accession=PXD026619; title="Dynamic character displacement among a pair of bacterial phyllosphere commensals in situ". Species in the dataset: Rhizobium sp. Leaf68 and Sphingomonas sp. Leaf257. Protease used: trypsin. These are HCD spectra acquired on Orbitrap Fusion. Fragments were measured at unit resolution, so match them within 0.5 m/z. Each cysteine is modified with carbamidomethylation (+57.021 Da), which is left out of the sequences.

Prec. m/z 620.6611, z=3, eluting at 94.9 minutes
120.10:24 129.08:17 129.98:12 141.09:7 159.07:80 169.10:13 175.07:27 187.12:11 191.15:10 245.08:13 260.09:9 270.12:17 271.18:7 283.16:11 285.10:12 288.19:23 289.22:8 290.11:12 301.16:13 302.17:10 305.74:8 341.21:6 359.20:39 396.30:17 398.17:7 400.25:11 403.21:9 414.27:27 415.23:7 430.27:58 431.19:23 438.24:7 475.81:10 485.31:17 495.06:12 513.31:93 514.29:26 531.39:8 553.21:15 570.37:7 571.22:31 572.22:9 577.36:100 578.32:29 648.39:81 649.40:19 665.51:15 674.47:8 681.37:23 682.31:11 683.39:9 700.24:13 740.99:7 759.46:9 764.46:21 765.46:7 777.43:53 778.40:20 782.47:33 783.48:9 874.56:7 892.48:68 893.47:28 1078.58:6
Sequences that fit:
#1 DGKLVPATWDEAFAAIR	99%
Modifications: none | Molecular formula: C85H130N22O25 | Precursor mass error: +2.0 ppm | Backbone bonds with an ion: 14 of 16 | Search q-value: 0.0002 | Precursor neutral mass: 1858.961 Da | Order not shown by the fragments: D1-K3
Matched peaks: 175.07 is y1 +R | 288.19 is y2 +I | 359.20 is y3 +A | 430.27 is y4 +A | 577.36 is y5 +F | 648.39 is y6 +A | 777.43 is y7 +E | 892.48 is y8 +D | 1078.58 is y9 +W | 674.47 is y12++ +PAT | 301.16 is b3 +DGK | 414.27 is b4 +L | 513.31 is b5 +V | 305.74 is b6++ +P | 681.37 is b7 +A | 782.47 is b8 +T | 759.46 is y7-H2O | 874.56 is y8-H2O | 665.51 is y12-H2O++ | 283.16 is b3-H2O | 396.30 is b4-H2O | 764.46 is b8-H2O | 475.81 is b9-H2O++ | 120.10 is F immonium | 159.07 is W immonium | 415.23 is b4 isotope | 431.19 is y4 isotope | 514.29 is b5 isotope | 578.32 is y5 isotope | 649.40 is y6 isotope | 682.31 is b7 isotope | 778.40 is y7 isotope | 783.48 is b8 isotope | 893.47 is y8 isotope